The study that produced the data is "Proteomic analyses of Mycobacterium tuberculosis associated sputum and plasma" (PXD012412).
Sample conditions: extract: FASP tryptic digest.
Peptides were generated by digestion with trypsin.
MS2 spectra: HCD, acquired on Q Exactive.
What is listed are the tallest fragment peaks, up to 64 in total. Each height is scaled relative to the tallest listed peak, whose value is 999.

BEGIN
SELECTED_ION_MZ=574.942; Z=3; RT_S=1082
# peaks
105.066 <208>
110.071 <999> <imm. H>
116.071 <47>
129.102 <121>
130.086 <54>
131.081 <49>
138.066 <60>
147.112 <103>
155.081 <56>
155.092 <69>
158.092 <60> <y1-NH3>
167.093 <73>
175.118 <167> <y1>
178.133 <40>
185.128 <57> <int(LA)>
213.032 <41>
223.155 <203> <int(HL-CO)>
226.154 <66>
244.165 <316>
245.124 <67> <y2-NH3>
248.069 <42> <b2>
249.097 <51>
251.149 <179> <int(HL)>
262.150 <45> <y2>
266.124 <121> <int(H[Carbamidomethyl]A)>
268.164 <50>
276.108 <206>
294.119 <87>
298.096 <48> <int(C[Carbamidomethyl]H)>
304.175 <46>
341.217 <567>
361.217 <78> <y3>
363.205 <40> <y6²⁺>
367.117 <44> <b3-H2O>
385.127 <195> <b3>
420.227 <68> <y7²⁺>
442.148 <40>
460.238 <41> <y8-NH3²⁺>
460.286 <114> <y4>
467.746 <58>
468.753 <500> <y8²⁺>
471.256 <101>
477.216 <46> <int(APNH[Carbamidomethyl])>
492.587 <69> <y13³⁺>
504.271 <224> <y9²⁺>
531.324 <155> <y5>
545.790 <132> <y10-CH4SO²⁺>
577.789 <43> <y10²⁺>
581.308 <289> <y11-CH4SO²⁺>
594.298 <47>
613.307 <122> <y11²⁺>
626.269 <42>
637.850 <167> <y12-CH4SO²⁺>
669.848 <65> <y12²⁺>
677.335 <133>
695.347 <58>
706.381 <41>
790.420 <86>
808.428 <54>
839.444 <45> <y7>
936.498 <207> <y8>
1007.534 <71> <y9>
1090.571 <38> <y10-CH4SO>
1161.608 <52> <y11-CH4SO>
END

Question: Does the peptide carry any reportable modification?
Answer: Yes, as follows: carbamidomethylation on C2, oxidation on M6 and carbamidomethylation on H10.

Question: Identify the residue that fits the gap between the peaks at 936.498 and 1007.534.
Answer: The observed gap, 71.036, agrees with the residue mass of alanine (A), 71.037.

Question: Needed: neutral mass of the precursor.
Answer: 1721.804 Da, calculated as (m/z − 1.00728) × 3.

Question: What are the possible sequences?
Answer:
1. SC[Carbamidomethyl]HLAM[Oxidation]APNH[Carbamidomethyl]AVVSR, 90%